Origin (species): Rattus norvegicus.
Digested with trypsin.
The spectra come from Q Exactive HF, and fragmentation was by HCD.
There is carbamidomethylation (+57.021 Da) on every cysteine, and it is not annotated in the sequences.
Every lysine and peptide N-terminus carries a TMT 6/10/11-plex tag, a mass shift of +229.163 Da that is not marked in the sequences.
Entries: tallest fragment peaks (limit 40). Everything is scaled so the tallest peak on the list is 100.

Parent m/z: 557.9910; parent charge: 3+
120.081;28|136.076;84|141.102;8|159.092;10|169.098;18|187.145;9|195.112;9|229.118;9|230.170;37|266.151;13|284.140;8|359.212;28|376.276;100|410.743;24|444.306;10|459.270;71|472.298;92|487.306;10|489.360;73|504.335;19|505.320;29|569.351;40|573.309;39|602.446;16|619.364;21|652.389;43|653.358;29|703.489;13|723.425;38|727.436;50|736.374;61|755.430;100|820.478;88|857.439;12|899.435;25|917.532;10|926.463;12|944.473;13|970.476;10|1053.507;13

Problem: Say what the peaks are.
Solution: 120.08 (imm. F); 141.10 (int PA-CO); 159.09 (imm. W); 169.10 (int PA); 195.11 (int PP); 230.17 (intact tag); 266.15 (int PPA); 284.14 (int PW); 359.21 (b1); 376.28 (y1); 410.74 (y5 2+); 444.31 (a2); 459.27 (y6 2+); 472.30 (b2); 487.31 (y2-H2O); 505.32 (y2); 569.35 (b3); 652.39 (y3); 723.43 (y4); 727.44 (a4); 755.43 (b4); 820.48 (y5); 917.53 (y6)

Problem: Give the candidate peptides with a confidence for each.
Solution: ELPWPPAFEK (prob. 99%)